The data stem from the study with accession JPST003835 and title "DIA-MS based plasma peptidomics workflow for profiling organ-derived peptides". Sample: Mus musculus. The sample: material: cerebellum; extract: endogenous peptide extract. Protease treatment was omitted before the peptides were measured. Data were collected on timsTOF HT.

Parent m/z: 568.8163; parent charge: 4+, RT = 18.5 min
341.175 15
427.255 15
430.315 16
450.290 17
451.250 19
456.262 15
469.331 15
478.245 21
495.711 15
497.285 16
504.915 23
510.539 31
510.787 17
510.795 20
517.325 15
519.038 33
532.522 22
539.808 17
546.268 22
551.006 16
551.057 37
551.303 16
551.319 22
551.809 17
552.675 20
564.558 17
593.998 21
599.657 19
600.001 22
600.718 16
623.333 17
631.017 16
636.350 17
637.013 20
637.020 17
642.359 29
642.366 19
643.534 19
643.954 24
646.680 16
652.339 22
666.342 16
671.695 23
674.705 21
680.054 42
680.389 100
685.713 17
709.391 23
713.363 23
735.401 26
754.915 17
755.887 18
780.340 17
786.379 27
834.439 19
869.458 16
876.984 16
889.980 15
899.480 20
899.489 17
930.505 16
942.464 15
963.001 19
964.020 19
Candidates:
- AYIKNSRPEANEALERGLLK: fair, 75%
Peak annotations: 450.290 -> y8^2+, 551.057 -> y19^4+, 564.558 -> parent-NH3^4+, 599.657 -> y16^3+, 642.359 -> y17^3+, 671.695 -> b18^3+, 680.054 -> y18^3+, 680.389 -> y18^3+ M+1, 709.391 -> b19^3+, 889.980 -> y16-H2O^2+, 930.505 -> b8